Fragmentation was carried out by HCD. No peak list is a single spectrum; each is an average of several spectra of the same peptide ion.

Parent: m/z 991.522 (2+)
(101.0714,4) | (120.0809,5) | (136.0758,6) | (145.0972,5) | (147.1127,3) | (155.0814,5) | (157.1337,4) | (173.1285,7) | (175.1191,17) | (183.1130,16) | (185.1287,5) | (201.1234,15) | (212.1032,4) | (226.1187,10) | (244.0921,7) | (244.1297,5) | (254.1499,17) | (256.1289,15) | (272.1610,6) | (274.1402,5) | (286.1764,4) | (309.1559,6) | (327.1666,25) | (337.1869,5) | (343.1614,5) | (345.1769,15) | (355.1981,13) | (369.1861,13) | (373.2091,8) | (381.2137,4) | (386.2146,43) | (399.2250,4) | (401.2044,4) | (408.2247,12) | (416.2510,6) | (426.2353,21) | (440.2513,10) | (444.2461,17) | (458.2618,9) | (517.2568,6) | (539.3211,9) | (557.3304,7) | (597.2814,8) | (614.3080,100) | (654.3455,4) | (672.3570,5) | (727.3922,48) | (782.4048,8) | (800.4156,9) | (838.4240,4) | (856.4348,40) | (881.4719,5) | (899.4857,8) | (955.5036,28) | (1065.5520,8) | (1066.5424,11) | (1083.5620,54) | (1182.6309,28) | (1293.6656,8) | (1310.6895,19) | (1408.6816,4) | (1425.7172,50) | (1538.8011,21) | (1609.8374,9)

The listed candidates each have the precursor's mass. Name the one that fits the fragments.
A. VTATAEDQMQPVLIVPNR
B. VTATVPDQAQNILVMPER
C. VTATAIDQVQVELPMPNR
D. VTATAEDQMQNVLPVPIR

Candidate C: VTATAIDQVQVELPMPNR.

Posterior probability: 99%
What each peak is: 614.3080 y5 | 1083.5620 y9 | 1425.7172 y12 | 727.3922 y6 | 386.2146 y3 | 856.4348 y7 | 1182.6309 y10 | 955.5036 y8 | 426.2353 b5-H2O | 1538.8011 y13 | 1310.6895 y11 | 175.1191 y1 | 444.2461 b5 | 254.1499 b3-H2O | 183.1130 b2-H2O | 201.1234 b2 | 345.1769 TATA internal | 256.1289 TAT-H2O internal | 369.1861 y3-NH3 | 355.1981 b4-H2O | 1066.5424 y9-NH3 | 226.1187 ATA-H2O internal | 1609.8374 y14 | 539.3211 b6-H2O | 800.4156 b8 | 1293.6656 y11-NH3 | 782.4048 b8-H2O | 1065.5520 y9-H2O | 899.4857 b9 | 597.2814 y5-NH3 | 373.2091 b4 | 557.3304 b6 | 173.1285 a2 | 244.0921 DQ internal | 517.2568 y4 | 272.1610 b3 | 416.2510 a5 | 274.1402 TAT internal | 881.4719 b9-H2O | 672.3570 b7 | 185.1287 AI internal | 343.1614 DQV internal | 244.1297 ATA internal | 101.0714 immonium Q | 1408.6816 y12-NH3 | 212.1032 PN internal | 654.3455 b7-H2O | 157.1337 AI-CO internal | 838.4240 y7-H2O | 401.2044 TAID internal | 286.1764 TAI internal